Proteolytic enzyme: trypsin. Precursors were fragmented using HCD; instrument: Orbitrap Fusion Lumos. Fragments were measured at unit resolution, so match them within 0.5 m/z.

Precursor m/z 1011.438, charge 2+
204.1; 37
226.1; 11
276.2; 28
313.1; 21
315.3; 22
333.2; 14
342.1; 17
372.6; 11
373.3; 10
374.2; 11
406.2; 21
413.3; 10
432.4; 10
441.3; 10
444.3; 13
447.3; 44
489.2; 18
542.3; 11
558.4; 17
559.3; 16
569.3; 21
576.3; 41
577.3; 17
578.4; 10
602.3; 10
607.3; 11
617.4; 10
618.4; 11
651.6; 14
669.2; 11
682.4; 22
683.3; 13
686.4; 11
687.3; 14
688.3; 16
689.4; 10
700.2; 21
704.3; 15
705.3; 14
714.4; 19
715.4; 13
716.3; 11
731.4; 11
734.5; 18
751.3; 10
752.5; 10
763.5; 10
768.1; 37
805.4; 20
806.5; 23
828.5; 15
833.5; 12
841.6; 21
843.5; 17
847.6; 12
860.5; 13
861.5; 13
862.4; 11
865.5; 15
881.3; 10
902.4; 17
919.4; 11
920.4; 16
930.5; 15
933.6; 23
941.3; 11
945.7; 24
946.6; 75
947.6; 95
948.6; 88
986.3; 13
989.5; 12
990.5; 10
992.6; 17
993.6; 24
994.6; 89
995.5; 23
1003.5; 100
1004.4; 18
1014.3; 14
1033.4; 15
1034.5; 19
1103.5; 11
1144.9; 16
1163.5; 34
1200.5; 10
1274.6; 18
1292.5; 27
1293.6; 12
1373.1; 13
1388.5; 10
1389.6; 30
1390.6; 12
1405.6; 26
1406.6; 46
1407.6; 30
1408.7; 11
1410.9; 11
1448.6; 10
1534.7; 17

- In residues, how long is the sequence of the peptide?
  It has 17 residues.

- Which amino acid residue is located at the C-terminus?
  K, that is, lysine.

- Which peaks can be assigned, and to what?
  204.1 -> y2 | 333.2 -> y3 | 342.1 -> b3 | 447.3 -> y4 | 489.2 -> b4 | 576.3 -> y5 | 577.3 -> y5 isotope | 617.4 -> b5 | 687.3 -> y6-NH3 | 704.3 -> y6 | 714.4 -> b6-NH3 | 731.4 -> b6 | 805.4 -> y7 | 843.5 -> b7-NH3 | 860.5 -> b7 | 919.4 -> y8 | 989.5 -> b8 | 1033.4 -> y9 | 1103.5 -> b9 | 1200.5 -> b10-NH3 | 1274.6 -> y11-NH3 | 1405.6 -> y12

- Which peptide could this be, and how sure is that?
  [Gln->pyro-Glu]-QTEFKNEENNTQENEGK (confidence 99%)

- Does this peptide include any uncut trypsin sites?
  1 in total, after K5.

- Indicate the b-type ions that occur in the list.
  b3, b4, b5, b6, b7, b8 and b9.